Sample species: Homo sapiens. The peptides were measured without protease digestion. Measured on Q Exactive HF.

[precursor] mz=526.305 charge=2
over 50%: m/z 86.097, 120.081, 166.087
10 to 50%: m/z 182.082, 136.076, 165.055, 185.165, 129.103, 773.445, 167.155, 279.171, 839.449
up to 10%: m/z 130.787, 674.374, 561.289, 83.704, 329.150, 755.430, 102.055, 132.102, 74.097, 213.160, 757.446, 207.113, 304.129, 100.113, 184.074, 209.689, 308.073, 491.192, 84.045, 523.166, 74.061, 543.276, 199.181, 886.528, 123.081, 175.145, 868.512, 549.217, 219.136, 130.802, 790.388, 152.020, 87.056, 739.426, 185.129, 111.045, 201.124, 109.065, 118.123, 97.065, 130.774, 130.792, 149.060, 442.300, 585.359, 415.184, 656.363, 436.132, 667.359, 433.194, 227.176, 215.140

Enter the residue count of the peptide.
9 amino acid residues.

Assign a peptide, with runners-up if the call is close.
VLKTTTELF - 0.95

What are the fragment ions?
T immonium 74.06, E-H2O immonium 84.05, L/I immonium 86.10, E immonium 102.06, F immonium 120.08, y1 166.09, a2 185.17, b2 213.16, y2 279.17, internal TTTE 433.19, b4 442.30, b7-H2O 755.43, b7 773.45, y7 839.45, b8-H2O 868.51, b8 886.53

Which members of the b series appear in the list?
b2, b4, b7 and b8.

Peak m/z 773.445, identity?
You are looking at b7 at m/z 773.445, which corresponds to the first 7 residues (VLKTTTE), charge 1+.